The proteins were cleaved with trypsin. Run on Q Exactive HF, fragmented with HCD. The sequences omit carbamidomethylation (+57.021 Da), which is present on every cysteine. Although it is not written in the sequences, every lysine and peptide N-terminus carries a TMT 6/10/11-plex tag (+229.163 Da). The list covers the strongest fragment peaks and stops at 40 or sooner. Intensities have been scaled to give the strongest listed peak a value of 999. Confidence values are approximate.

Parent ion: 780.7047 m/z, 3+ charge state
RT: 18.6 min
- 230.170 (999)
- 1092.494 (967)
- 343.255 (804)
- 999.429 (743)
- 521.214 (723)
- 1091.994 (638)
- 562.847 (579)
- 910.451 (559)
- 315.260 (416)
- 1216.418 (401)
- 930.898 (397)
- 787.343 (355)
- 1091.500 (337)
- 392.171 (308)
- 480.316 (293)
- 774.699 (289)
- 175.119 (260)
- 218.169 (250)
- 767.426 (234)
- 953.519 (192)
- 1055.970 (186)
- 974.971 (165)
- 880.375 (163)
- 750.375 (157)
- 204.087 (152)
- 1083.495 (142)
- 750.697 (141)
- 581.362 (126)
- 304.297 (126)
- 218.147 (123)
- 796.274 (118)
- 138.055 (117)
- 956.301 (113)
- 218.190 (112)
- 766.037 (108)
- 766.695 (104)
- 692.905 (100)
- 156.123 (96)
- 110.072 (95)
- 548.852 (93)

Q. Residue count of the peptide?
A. 15 amino acid residues.

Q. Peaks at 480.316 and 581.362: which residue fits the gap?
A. Observed difference: 101.046. Matching residue: threonine (T). Residue mass: 101.048.

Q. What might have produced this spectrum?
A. IHTGEKPYCCDECGR
Match confidence: confident

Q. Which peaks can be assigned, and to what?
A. y1+ 175.12, y3+ 392.17, y4+ 521.21, y6+ 796.27, y7+ 956.30, y9+ 1216.42, y10++ 787.34, y12++ 880.38, y13++ 930.90, y14++ 999.43, b1+ 343.26, b2+ 480.32, b3+ 581.36, b5+ 767.43, b6++ 562.85, b8++ 692.91, b11++ 910.45, b12++ 974.97, b14++ 1083.50, a1+ 315.26, precursor-H2O+++ 774.70, imm. H 110.07, cleaved tag 230.17

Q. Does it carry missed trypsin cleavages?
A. Zero missed sites.

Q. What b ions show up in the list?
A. b1, b2, b3, b5, b6, b8, b11, b12 and b14.

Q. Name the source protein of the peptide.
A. Zinc finger protein 22 (Znf22, Q9ERU2), residues 132 to 146.

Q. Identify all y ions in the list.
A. y1, y3, y4, y6, y7, y9, y10, y12, y13 and y14.